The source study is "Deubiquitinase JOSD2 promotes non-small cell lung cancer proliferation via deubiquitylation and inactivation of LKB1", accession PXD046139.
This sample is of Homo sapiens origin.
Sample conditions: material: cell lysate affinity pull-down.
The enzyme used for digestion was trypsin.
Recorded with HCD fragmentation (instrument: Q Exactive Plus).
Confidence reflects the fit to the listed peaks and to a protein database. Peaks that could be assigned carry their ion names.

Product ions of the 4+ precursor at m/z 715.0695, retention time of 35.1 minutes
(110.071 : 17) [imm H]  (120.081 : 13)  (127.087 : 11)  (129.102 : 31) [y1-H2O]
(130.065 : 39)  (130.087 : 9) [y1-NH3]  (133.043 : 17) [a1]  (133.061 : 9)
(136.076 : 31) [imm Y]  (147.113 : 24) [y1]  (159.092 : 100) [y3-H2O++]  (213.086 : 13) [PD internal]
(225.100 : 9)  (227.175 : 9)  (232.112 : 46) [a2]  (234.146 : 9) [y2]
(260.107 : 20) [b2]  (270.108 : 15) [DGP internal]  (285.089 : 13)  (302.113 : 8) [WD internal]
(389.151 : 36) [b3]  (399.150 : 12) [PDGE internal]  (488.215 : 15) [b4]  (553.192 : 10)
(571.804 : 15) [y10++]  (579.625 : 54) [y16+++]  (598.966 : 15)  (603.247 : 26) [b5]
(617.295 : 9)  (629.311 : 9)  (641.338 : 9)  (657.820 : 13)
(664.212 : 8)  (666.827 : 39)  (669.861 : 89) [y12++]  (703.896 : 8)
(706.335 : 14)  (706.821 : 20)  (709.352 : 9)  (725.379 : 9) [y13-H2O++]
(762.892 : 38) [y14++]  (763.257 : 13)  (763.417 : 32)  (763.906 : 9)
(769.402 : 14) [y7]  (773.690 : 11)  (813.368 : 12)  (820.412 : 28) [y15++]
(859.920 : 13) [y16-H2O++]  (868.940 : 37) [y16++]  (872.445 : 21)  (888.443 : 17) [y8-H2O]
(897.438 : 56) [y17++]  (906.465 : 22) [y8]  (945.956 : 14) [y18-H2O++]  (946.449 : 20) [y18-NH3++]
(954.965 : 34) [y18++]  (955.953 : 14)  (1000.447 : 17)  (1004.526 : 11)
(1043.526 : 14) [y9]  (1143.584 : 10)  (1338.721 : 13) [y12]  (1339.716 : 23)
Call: C[+57.0215]VEVDC[+57.0215]WDGPDGEPVVHHGYTLTSK (prob. 99%)
Monoisotopic mass: 2856.2483 Da; Precursor mass error: +0.2 ppm; Intensity explained: 68%; Bond coverage: 16 of 24; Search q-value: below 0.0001; Precursor neutral mass: 2856.249 Da